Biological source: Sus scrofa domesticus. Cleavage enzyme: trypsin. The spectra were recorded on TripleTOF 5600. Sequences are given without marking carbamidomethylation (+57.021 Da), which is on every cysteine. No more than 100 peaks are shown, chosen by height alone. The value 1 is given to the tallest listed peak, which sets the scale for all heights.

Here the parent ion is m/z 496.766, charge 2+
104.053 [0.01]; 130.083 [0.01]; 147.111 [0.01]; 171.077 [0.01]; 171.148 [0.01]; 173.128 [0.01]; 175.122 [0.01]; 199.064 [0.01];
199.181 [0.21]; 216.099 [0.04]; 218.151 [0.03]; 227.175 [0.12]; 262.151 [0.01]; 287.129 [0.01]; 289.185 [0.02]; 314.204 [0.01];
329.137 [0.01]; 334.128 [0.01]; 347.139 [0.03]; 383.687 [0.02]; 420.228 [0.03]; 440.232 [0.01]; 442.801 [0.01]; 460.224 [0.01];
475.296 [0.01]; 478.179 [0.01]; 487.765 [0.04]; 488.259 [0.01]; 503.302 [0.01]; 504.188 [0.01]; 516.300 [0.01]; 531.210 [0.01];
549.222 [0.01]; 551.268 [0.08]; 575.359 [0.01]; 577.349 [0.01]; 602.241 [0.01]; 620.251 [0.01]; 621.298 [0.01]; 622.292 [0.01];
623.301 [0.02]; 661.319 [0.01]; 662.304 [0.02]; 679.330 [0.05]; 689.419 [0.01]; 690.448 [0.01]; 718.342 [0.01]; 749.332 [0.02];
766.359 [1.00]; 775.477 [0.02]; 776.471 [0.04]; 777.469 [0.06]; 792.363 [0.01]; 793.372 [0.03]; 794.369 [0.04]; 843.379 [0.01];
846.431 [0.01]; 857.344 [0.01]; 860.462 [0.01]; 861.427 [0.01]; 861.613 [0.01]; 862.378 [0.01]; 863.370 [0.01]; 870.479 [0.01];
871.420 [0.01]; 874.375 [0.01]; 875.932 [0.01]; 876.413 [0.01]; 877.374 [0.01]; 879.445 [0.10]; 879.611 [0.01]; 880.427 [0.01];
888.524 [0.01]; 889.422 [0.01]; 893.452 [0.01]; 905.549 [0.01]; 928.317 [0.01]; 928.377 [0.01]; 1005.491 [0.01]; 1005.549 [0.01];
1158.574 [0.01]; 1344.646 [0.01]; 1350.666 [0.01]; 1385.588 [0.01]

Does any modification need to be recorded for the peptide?
None.

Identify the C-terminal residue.
K, that is, lysine.

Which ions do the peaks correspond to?
- 147.11: y1 +K
- 218.15: y2 +A
- 289.19: y3 +A
- 420.23: y4 +M
- 551.27: y5 +M
- 679.33: y6 +Q
- 766.36: y7 +S
- 383.69: y7++
- 879.45: y8 +I
- 440.23: y8++
- 227.18: b2 +LI
- 314.20: b3 +S
- 846.43: b8
- 662.30: y6-NH3
- 749.33: y7-NH3
- 861.43: y8-H2O
- 199.18: a2
- 487.77: prec-H2O++
- 488.26: prec-NH3++
- 216.10: int SQ
- 334.13: int MMA
- 347.14: int SQM
- 460.22: int ISQM
- 478.18: int SQMM
- 104.05: imm M

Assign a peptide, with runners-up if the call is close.
LISQMMAAK (almost certain, 99%)

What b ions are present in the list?
b2, b3 and b8.

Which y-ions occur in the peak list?
y1, y2, y3, y4, y5, y6, y7 and y8.

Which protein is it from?
IQ domain-containing protein N (A0A8D0XMN2), residues 265 to 273; it is shared, with other genes numbering 8.

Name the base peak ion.
The peak at m/z 766.359 is assigned to y7, which represents the last 7 residues (SQMMAAK), charge 1+.